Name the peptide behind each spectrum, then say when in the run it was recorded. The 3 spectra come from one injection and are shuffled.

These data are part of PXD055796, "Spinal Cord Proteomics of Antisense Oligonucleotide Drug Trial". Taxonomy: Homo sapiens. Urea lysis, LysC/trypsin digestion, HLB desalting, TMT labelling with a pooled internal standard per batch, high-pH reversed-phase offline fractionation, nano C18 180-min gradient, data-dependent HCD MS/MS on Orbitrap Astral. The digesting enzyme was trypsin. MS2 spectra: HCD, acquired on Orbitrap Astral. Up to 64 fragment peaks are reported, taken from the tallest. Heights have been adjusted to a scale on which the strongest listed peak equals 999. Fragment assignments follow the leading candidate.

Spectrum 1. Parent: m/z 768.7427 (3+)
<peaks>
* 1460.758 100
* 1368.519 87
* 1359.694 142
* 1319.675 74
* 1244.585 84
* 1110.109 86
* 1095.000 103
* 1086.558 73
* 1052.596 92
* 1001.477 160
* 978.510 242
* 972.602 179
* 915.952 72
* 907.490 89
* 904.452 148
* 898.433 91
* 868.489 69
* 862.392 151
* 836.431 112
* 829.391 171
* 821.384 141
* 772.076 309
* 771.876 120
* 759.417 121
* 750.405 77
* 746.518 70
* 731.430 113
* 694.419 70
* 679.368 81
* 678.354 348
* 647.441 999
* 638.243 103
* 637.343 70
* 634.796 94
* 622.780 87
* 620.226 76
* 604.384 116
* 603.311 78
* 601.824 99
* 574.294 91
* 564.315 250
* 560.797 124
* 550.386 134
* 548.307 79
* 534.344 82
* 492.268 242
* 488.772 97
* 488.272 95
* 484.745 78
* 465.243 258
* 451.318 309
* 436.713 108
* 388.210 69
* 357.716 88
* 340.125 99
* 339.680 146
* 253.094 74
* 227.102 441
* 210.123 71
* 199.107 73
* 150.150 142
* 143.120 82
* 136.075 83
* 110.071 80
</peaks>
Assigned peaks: {"y1": 451.318, "y2": 550.386, "y3": 647.441, "y4": 746.518, "y6": 972.602, "b1": 465.243, "b2": 564.315, "b3": 678.354, "b5": 904.452, "b6-NH3": 1001.477}
Match: [TMTpro]-C[Carbamidomethyl]VNPENENAPEVPVK[TMTpro]
Confidence: 99%
Other candidates: none
Retention time: 5.7 min

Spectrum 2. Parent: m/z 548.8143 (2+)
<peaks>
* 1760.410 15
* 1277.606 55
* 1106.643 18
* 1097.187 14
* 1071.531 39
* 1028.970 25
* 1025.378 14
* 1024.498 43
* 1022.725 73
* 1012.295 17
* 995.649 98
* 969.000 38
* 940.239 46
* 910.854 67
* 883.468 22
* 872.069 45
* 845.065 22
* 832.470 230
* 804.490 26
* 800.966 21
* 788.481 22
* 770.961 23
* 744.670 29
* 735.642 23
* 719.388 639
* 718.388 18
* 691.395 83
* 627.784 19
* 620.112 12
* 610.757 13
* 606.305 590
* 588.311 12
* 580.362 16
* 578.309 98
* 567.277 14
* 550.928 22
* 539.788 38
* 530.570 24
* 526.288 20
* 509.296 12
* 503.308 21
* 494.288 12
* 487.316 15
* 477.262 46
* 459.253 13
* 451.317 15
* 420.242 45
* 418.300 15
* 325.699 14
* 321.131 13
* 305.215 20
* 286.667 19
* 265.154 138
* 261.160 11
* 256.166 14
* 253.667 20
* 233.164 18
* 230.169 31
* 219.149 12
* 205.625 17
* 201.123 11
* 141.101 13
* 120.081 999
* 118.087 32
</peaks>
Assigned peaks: {"y1": 118.087, "y2": 265.154, "b1": 420.242, "b2": 477.262, "b3": 606.305, "b4": 719.388, "b5": 832.470, "b2-H2O": 459.253, "a3": 578.309, "a4": 691.395, "int(LF-CO)": 233.164, "int(LF)": 261.160, "imm(F)": 120.081, "whole tag": 305.215}
Match: [TMTpro]-DGELLFV
Confidence: 98%
Other candidates: none
Retention time: 13.5 min

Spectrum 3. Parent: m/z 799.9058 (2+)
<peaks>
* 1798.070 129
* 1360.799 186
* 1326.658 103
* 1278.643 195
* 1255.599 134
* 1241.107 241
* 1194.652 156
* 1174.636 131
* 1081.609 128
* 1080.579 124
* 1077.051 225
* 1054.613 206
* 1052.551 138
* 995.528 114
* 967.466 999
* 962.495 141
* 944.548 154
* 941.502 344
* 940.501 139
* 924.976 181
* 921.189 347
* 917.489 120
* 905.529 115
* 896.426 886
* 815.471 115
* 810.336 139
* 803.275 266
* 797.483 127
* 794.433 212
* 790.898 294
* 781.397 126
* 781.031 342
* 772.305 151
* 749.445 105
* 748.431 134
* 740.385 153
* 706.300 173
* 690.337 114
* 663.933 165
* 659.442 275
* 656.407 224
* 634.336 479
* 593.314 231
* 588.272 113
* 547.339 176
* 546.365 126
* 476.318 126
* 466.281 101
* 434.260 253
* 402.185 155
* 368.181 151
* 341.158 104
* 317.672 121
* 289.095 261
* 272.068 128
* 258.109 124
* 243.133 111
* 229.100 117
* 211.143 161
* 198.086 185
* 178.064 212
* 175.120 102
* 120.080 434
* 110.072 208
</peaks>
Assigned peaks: {"b1": 434.260, "b3": 634.336, "b4": 781.397, "b5": 896.426, "b6": 967.466, "parent-H2O^2": 790.898, "imm(F)": 120.080}
Match: [TMTpro]-EEAFDAIC[Carbamidomethyl]QLV
Confidence: 98%
Other candidates: none
Retention time: 14.6 min